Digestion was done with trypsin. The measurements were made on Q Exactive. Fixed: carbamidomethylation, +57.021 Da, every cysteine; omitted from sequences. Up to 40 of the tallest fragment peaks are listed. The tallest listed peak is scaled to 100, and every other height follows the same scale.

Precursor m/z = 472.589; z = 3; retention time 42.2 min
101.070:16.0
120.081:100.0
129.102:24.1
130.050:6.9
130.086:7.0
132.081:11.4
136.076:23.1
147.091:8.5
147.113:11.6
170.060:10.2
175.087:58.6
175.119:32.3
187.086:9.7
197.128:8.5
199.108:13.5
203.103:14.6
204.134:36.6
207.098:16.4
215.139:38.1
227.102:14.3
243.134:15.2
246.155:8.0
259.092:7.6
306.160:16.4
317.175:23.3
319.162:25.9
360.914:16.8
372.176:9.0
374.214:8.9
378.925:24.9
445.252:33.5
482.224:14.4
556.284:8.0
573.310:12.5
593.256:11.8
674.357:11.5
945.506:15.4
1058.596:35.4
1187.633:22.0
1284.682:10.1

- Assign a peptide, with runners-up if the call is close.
  LEEISGLTQAQAR
Match probability: 99%

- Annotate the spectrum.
  101.070 -> imm Q, 175.119 -> y1, 215.139 -> a2, 243.134 -> b2, 246.155 -> y2, 372.176 -> b3, 374.214 -> y3, 445.252 -> y4, 556.284 -> y5-17, 573.310 -> y5, 674.357 -> y6

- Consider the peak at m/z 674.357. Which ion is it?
  m/z 674.357 is labelled y6, which refers to the last 6 residues (TQAQAR), charge 1+.

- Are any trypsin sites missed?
  Count: 0.

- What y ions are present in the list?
  y1, y2, y3, y4, y5 and y6.

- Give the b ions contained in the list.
  b2 and b3.